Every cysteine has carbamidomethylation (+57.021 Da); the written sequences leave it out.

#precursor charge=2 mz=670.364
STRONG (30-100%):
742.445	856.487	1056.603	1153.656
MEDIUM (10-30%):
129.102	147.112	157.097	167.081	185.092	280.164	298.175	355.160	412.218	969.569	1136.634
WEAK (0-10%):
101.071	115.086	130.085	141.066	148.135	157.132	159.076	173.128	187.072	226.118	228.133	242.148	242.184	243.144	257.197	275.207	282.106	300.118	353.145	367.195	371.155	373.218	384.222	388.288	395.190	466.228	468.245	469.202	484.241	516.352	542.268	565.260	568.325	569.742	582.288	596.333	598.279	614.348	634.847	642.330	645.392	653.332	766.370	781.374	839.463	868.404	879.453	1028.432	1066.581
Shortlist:
1. ADPSLNPEQLKK | secure, 99%
Elemental formula: C58H98N16O20
Theoretical neutral mass: 1338.7143 Da
Share of listed intensity explained: 84%
Backbone bonds with an ion: 11 of 11
Order not shown by the fragments: none
Ion assignments: y10 1153.656 | y6 742.445 | y7 856.487 | y9 1056.603 | y8 969.569 | internal-PS 185.092 | internal-PSLN 412.218 | y1-H2O 129.102 | internal-PSL-H2O 280.164 | internal-PS-H2O 167.081 | internal-PEQ 355.160 | y10-NH3 1136.634 | y1 147.112 | internal-PS-CO 157.097 | internal-PSL 298.175 | y2 275.207 | a2 159.076 | internal-PEQL 468.245 | y7-NH3 839.463 | y3 388.288 | b2 187.072 | Q immonium 101.071 | b4-H2O 353.145 | y4 516.352 | y1-NH3 130.085 | b4 371.155 | y10-H2O(2+) 568.325 | internal-DPS 300.118 | b5-H2O 466.228 | y5 645.392 | internal-NPEQ 469.202 | internal-QL 242.148 | internal-LN 228.133 | b5 484.241 | internal-DPS-H2O 282.106 | internal-LK 242.184 | y2-H2O 257.197 | b6 598.279 | y11(2+) 634.847

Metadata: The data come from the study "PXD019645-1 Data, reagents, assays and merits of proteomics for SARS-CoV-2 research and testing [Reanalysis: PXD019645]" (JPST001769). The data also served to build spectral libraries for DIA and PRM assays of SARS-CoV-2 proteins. The protein sample was treated with trypsin for digestion. Measured on Orbitrap Fusion Lumos.